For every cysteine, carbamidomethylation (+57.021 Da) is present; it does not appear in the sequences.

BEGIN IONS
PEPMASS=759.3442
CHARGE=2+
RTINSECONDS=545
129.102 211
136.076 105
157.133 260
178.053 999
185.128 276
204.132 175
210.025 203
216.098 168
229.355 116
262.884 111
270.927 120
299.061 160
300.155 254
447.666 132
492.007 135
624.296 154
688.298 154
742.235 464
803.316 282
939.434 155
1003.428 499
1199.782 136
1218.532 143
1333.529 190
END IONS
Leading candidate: LADSQSLDSSM[Oxidation]YGK, probable
Mods: oxidation on M11 | Molecular formula: C62H100N16O26S | Calculated monoisotopic mass: 1516.6715 Da | Error: +1.5 ppm | Explained intensity: 48% | From protein: Sca1 complex scaffold protein scaA (scaA, Q54XY4) | Measured neutral mass: 1516.674 Da | Residues the ladder does not order: L1-A2, S4-Q5, S6-L7, S9-Y12, G13-K14
Identified fragments:
129.10  y1-H2O
136.08  imm. Y
157.13  a2
185.13  b2
204.13  y2
300.16  b3
624.30  y6-CH4SO
688.30  y6
803.32  y7
939.43  y9-CH4SO
1003.43  y9
1218.53  y11

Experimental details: The study covers Dictyostelium discoideum and Salmonella enterica subsp. enterica serovar Typhimurium str. 14028S. Experimental condition: fraction: gel slice 2. Proteolysis: trypsin. Which instrument and fragmentation? Q Exactive and HCD.